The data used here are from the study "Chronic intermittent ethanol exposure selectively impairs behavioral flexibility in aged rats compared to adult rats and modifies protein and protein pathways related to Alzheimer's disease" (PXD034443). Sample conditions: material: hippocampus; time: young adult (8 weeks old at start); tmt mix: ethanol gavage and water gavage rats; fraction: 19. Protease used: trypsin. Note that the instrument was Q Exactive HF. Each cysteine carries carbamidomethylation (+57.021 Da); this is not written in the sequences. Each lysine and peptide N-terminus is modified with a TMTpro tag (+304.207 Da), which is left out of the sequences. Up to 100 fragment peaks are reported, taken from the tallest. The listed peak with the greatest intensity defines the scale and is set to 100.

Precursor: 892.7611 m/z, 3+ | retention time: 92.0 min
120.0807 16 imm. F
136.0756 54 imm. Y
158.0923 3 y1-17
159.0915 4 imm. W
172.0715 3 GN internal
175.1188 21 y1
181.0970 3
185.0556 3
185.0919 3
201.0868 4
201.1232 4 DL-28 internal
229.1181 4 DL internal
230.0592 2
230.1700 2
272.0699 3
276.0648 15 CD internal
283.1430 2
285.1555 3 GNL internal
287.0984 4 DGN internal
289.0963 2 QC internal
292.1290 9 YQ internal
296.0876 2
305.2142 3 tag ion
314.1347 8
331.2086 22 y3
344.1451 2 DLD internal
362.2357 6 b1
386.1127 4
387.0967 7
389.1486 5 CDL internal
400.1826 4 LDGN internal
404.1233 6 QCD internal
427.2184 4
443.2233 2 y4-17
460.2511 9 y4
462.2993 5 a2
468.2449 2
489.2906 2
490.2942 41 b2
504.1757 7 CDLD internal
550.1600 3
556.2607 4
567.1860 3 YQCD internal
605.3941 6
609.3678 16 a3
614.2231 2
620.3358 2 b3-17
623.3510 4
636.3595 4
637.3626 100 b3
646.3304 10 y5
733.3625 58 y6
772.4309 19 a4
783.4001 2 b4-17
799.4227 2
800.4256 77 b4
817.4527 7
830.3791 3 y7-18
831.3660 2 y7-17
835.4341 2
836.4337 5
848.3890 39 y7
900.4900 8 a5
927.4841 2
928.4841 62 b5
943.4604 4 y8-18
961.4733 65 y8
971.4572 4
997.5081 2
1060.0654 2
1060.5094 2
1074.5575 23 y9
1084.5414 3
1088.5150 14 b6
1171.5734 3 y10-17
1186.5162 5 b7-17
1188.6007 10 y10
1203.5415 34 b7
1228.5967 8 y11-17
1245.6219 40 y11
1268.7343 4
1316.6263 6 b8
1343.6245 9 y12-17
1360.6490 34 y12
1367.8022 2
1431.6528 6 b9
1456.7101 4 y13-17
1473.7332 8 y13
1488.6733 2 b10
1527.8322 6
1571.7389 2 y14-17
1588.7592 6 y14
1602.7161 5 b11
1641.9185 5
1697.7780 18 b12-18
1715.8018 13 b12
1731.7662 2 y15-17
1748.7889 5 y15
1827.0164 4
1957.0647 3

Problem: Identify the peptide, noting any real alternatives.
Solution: GQFYQCDLDGNLLDSWEGVR
Conf.: 0.99
Other possibilities: none